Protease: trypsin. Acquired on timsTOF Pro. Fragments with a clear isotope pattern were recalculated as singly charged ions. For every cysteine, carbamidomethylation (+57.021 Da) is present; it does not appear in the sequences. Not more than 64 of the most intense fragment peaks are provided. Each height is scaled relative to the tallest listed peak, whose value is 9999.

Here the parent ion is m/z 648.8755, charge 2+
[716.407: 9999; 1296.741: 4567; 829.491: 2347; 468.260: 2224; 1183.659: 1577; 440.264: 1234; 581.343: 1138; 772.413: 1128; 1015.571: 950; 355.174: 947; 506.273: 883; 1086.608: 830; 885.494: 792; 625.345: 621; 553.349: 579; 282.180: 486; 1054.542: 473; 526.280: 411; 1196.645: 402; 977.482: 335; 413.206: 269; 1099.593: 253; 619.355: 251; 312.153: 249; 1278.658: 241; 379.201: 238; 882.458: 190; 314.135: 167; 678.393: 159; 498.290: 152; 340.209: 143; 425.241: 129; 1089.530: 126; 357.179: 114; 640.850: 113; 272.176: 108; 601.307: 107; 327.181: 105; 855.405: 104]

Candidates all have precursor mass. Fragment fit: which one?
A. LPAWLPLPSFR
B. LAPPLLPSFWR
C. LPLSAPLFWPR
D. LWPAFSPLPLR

A fits best. Compare the matched b and y ions: 11 for A, 3 for B, 3 for C and 3 for D.

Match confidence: secure, 99%
Annotated peaks: 506.27 (y4); 619.36 (y5 +L); 716.41 (y6 +P); 829.49 (y7 +L); 1015.57 (y8 +W); 1086.61 (y9 +A); 1183.66 (y10 +P); 282.18 (b3 +LPA); 468.26 (b4 +W); 581.34 (b5 +L); 678.39 (b6 +P); 440.26 (a4); 553.35 (a5); 1296.74 (p); 355.17 (int(PAW))